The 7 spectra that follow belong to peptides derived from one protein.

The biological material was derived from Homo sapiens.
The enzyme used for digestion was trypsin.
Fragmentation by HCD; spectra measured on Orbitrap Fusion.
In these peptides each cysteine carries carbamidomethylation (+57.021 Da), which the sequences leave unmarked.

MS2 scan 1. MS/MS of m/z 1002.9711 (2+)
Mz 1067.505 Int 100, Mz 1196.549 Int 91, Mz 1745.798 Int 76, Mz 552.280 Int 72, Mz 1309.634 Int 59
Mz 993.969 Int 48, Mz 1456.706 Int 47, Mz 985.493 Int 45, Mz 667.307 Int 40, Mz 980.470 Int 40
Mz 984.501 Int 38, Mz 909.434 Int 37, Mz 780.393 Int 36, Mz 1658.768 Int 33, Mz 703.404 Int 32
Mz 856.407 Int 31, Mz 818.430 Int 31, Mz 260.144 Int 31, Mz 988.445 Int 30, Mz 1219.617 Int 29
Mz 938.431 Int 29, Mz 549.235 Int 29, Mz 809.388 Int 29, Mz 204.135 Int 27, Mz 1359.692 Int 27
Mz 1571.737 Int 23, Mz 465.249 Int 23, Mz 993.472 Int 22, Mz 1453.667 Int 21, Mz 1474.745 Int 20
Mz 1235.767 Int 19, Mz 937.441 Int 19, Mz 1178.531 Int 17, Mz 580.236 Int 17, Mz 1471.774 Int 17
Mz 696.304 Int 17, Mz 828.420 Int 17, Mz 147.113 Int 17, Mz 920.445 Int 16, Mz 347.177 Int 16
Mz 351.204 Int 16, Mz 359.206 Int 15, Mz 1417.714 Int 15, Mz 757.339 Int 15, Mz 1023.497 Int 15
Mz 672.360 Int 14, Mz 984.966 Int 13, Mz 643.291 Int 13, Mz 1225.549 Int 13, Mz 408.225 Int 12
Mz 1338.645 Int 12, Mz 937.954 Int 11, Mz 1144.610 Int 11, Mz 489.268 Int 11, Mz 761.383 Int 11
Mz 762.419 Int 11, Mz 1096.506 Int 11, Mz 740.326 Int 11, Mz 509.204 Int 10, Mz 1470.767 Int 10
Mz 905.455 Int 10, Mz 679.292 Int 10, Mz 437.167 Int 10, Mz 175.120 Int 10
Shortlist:
#1 MKSSDFLESAELDSGGFGK 99%
Peak annotations: 147.113 y1 | 204.135 y2 | 260.144 b2 | 347.177 b3 | 351.204 y3 | 408.225 y4 | 437.167 internal SSDF | 465.249 y5 | 549.235 b5 | 552.280 y6 | 667.307 y7 | 696.304 b6 | 780.393 y8 | 809.388 b7 | 909.434 y9 | 937.441 y18++ | 938.431 b8 | 980.470 y10 | 993.969 prec-H2O++ | 1067.505 y11 | 1096.506 b10 | 1178.531 y12-H2O | 1196.549 y12 | 1225.549 b11 | 1309.634 y13 | 1338.645 b12 | 1453.667 b13 | 1456.706 y14 | 1571.737 y15 | 1658.768 y16 | 1745.798 y17

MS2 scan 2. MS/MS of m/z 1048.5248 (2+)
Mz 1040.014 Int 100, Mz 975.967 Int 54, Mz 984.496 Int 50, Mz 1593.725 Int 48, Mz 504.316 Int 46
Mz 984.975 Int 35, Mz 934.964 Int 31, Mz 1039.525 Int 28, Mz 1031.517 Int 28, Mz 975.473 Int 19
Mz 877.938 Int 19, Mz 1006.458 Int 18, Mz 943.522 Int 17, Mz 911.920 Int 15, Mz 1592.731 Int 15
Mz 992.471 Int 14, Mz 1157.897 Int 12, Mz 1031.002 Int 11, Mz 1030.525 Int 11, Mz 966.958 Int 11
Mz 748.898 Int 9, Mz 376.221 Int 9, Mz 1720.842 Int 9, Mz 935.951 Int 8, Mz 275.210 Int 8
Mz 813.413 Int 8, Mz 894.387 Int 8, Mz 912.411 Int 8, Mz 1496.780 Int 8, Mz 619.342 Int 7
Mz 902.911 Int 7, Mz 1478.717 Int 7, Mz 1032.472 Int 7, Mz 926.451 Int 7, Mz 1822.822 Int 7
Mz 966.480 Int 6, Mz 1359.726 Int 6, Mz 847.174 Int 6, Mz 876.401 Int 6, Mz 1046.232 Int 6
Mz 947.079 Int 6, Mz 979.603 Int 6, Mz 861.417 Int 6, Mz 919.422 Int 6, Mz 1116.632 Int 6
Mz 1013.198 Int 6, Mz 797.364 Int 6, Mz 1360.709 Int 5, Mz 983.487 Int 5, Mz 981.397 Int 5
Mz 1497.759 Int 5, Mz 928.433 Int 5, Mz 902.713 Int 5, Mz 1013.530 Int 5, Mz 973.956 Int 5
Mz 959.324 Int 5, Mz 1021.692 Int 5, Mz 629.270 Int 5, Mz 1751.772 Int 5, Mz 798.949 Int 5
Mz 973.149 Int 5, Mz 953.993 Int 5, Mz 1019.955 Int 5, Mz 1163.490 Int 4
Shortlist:
#1 LNNEEHNELREVDGTAKK 99%
Peak annotations: 275.210 y2 | 504.316 y5 | 619.342 y6 | 748.898 y13++ | 813.413 y14++ | 877.938 y15++ | 902.911 b16-NH3++ | 926.451 y16-NH3++ | 934.964 y16++ | 966.958 b17-NH3++ | 975.473 b17++ | 1039.525 prec-H2O++ | 1040.014 prec-NH3++ | 1116.632 y10 | 1359.726 y12 | 1496.780 y13 | 1592.731 b13

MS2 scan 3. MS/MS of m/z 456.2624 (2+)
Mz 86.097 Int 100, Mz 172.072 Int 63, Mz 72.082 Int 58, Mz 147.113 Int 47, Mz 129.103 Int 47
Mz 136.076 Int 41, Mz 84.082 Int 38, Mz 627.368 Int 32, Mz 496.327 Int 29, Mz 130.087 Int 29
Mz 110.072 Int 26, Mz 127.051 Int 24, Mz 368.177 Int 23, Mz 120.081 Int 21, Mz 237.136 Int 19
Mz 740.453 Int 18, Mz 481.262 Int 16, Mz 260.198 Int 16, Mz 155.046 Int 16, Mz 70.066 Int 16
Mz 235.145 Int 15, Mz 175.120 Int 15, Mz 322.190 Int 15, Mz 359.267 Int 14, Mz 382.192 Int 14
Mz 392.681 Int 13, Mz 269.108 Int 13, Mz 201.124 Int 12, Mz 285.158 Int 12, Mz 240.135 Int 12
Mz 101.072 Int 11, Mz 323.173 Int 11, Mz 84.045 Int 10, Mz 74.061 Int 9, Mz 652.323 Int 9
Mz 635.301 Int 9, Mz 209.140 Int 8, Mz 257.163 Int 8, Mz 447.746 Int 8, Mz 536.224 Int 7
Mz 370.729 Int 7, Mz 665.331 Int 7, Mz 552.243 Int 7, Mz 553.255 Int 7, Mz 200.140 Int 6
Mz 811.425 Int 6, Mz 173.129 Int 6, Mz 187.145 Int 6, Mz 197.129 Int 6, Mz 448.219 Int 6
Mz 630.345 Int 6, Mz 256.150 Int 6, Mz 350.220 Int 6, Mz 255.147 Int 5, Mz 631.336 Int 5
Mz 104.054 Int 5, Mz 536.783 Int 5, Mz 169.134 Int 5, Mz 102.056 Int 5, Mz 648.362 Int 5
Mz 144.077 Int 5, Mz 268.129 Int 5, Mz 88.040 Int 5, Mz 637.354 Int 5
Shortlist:
#1 GNLMHVLK 99%
Peak annotations: 72.082 Imm-V | 84.082 Imm-K-NH3 | 86.097 Imm-L/I | 104.054 Imm-M | 110.072 Imm-H | 129.103 y1-H2O | 130.087 y1-NH3 | 144.077 a2 | 147.113 y1 | 155.046 b2-NH3 | 172.072 b2 | 209.140 internal HV-CO | 237.136 internal HV | 257.163 a3 | 260.198 y2 | 268.129 b3-NH3 | 269.108 internal MH | 285.158 b3 | 350.220 internal HVL | 359.267 y3 | 368.177 internal MHV | 370.729 y6++ | 382.192 internal LMH | 447.746 prec-NH3++ | 481.262 internal LMHV | 496.327 y4 | 553.255 b5 | 627.368 y5 | 635.301 b6-NH3 | 652.323 b6 | 740.453 y6

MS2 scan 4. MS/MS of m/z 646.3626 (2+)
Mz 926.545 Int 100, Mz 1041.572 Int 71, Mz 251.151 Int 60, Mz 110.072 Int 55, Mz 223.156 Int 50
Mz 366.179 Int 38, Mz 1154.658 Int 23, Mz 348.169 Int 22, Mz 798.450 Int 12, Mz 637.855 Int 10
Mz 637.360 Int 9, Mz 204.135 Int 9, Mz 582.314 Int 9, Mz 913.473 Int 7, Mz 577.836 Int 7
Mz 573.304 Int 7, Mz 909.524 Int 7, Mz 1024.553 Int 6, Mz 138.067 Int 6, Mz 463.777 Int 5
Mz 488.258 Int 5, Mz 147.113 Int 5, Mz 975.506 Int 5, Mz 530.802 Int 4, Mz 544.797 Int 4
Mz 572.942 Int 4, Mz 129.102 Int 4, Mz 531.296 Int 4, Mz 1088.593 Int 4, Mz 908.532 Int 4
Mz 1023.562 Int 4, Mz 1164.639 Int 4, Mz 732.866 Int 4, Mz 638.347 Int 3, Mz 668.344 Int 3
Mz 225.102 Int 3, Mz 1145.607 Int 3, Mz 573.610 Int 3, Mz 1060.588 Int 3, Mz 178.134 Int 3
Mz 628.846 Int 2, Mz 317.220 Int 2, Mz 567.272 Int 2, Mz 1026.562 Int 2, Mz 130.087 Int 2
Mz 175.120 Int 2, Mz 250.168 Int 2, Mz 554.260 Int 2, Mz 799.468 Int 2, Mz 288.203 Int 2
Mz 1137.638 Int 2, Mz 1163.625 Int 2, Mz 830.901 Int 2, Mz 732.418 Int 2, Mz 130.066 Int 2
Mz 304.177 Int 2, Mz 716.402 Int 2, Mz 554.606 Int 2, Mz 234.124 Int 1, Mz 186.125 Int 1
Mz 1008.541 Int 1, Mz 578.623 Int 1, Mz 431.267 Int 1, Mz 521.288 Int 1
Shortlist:
#1 HLDPIRENLGK 99%
Peak annotations: 110.072 Imm-H | 129.102 y1-H2O | 130.087 y1-NH3 | 147.113 y1 | 186.125 y2-H2O | 204.135 y2 | 223.156 a2 | 251.151 b2 | 317.220 y3 | 348.169 b3-H2O | 366.179 b3 | 431.267 y4 | 463.777 y8++ | 488.258 b8++ | 521.288 y9++ | 544.797 b9++ | 573.304 b10++ | 577.836 y10++ | 637.360 prec-H2O++ | 637.855 prec-NH3++ | 716.402 y6 | 732.418 b6 | 908.532 y8-H2O | 909.524 y8-NH3 | 926.545 y8 | 975.506 b8 | 1023.562 y9-H2O | 1024.553 y9-NH3 | 1041.572 y9 | 1060.588 a9 | 1088.593 b9 | 1137.638 y10-NH3 | 1145.607 b10 | 1154.658 y10

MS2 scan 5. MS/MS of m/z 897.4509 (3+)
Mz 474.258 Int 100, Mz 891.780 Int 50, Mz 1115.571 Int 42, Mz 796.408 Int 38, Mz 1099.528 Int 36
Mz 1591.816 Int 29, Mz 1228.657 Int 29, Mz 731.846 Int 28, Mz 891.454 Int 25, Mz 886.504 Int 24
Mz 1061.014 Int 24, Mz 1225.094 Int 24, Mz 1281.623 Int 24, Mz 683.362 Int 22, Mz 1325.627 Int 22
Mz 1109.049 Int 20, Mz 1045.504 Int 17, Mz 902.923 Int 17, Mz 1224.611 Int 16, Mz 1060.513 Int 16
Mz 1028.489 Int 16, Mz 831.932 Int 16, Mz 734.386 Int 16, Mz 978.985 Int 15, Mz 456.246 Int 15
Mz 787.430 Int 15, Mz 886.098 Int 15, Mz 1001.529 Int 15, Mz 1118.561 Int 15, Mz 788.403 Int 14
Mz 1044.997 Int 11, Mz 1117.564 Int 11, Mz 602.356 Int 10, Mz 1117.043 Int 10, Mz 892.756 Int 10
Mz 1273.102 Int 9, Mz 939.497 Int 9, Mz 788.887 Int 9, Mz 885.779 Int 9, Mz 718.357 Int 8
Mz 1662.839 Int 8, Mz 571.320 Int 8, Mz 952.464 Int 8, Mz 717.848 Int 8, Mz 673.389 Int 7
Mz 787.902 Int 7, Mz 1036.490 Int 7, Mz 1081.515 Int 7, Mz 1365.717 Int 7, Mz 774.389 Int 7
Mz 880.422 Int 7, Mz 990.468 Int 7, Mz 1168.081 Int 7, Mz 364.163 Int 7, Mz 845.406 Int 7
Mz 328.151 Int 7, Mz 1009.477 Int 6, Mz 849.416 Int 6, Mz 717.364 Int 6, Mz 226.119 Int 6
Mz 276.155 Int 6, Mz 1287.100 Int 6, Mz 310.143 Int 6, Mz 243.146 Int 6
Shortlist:
#1 KNGGTLYYMAPEHLNDVNAKPTEK 99%
Peak annotations: 226.119 b2-NH3 | 243.146 b2 | 276.155 y2 | 310.143 internal PTE-H2O | 328.151 internal PTE | 364.163 internal PEH | 456.246 y4-H2O | 474.258 y4 | 571.320 b6 | 602.356 y5 | 673.389 y6 | 683.362 y12++ | 717.364 b7-NH3 | 731.846 b13++ | 734.386 b7 | 787.430 y7 | 787.902 y14-NH3++ | 796.408 y14++ | 831.932 y15++ | 845.406 b15++ | 880.422 b8-NH3 | 886.504 y8 | 891.454 prec-H2O+++ | 891.780 prec-NH3+++ | 902.923 b16++ | 952.464 b17++ | 978.985 y17++ | 1001.529 y9 | 1009.477 b18++ | 1028.489 b9 | 1036.490 b19-NH3++ | 1044.997 b19++ | 1045.504 b19++ M+1 | 1060.513 y18++ | 1061.014 y18++ M+1 | 1081.515 b10-H2O | 1099.528 b10 | 1109.049 b20++ | 1115.571 y10 | 1117.043 y19++ | 1224.611 y22++ | 1228.657 y11 | 1273.102 y23-NH3++ | 1281.623 y23++ | 1325.627 b12 | 1365.717 y12 | 1591.816 y14 | 1662.839 y15

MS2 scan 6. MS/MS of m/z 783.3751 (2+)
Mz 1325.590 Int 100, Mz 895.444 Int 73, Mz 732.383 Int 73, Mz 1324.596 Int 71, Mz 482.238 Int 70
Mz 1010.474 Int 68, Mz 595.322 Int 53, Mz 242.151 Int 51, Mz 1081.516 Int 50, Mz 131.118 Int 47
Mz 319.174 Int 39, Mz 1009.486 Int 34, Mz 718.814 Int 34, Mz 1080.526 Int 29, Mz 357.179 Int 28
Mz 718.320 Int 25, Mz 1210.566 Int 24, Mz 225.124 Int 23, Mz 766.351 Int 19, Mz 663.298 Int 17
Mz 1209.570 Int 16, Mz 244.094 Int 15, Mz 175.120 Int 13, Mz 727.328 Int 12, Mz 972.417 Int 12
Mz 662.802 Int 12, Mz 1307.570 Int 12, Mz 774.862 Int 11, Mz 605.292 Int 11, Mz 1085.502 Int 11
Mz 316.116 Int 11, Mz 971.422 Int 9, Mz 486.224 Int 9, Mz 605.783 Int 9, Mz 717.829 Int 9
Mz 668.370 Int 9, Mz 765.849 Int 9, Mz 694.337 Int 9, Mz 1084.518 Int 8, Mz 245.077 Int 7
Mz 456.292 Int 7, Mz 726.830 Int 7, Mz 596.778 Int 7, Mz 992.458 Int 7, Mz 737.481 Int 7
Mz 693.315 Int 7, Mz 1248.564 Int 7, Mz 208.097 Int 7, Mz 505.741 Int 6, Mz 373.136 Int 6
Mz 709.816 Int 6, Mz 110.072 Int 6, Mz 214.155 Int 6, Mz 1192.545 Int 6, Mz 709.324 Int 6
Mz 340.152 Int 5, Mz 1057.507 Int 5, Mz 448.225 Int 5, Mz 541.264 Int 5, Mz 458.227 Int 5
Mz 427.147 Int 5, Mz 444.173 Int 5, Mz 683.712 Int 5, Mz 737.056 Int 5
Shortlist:
#1 LQDEANYHLYGSR 99%
Peak annotations: 110.072 Imm-H | 175.120 y1 | 214.155 a2 | 225.124 b2-NH3 | 242.151 b2 | 244.094 internal QD | 245.077 internal DE | 316.116 internal DEA | 319.174 y3 | 340.152 b3-NH3 | 357.179 b3 | 373.136 internal QDE | 444.173 internal QDEA | 448.225 y7++ | 458.227 a4 | 482.238 y4 | 486.224 b4 | 595.322 y5 | 596.778 y10-NH3++ | 605.292 y10++ | 662.802 y11++ | 663.298 y11++ M+1 | 717.829 y12-H2O++ | 718.320 y12-NH3++ | 726.830 y12++ | 727.328 y12++ M+1 | 732.383 y6 | 774.862 prec-NH3++ | 895.444 y7 | 971.422 b8 | 992.458 y8-NH3 | 1009.486 y8 | 1080.526 y9 | 1084.518 b9 | 1192.545 y10-NH3 | 1209.570 y10 | 1210.566 y10 M+1 | 1307.570 y11-NH3 | 1324.596 y11 | 1325.590 y11 M+1

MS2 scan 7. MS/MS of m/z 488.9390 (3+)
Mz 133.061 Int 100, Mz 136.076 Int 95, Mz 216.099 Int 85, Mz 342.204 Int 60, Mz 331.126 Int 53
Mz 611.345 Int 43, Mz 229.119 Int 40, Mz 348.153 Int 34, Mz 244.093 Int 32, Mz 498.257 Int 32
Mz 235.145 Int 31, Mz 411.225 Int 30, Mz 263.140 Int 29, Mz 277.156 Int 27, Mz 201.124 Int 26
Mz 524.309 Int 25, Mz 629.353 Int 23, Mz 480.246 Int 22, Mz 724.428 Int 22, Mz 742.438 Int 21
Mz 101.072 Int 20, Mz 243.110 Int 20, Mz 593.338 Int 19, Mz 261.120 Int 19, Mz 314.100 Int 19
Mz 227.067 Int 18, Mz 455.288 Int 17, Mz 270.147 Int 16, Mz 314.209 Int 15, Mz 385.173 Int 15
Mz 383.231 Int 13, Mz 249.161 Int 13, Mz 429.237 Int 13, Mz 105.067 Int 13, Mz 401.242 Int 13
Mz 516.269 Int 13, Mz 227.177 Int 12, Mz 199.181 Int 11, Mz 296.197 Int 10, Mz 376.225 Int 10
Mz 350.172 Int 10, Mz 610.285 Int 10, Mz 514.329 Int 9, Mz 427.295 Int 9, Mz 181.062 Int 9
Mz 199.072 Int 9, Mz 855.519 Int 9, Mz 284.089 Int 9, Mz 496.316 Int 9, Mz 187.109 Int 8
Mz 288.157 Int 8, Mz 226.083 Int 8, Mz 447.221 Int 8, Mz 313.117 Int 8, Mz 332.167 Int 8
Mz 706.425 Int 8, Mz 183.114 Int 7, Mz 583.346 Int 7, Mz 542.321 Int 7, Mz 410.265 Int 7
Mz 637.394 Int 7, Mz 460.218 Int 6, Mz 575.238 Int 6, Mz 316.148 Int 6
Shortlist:
#1 IDLLSSLIYVSQN 99%
Peak annotations: 101.072 Imm-Q | 133.061 y1 | 136.076 Imm-Y | 187.109 internal VS | 199.181 internal LL-CO | 201.124 a2 | 216.099 internal SQ | 227.177 internal LL | 229.119 b2 | 235.145 internal YV-CO | 243.110 y2-H2O | 244.093 y2-NH3 | 249.161 internal IY-CO | 261.120 y2 | 263.140 internal YV | 270.147 internal LSS-H2O | 277.156 internal IY | 288.157 internal LSS | 314.209 a3 | 331.126 y3-NH3 | 342.204 b3 | 348.153 y3 | 350.172 internal YVS | 376.225 internal IYV | 401.242 internal LLSS | 427.295 a4 | 429.237 internal DLLS | 447.221 y4 | 455.288 b4 | 514.329 a5 | 524.309 b5-H2O | 542.321 b5 | 610.285 y5 | 611.345 b6-H2O | 629.353 b6 | 724.428 b7-H2O | 742.438 b7 | 855.519 b8

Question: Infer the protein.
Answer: Receptor-interacting serine/threonine-protein kinase 1 (RIPK1, Q13546).

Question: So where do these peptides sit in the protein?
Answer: MKSSDFLESAELDSGGFGK (12-30), GNLMHVLK (98-105), LNNEEHNELREVDGTAKK (168-185), KNGGTLYYMAPEHLNDVNAKPTEK (185-208), LQDEANYHLYGSR (378-390), HLDPIRENLGK (586-596), IDLLSSLIYVSQN (659-671).

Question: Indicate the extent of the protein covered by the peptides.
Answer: 16% (105 of 671 residues).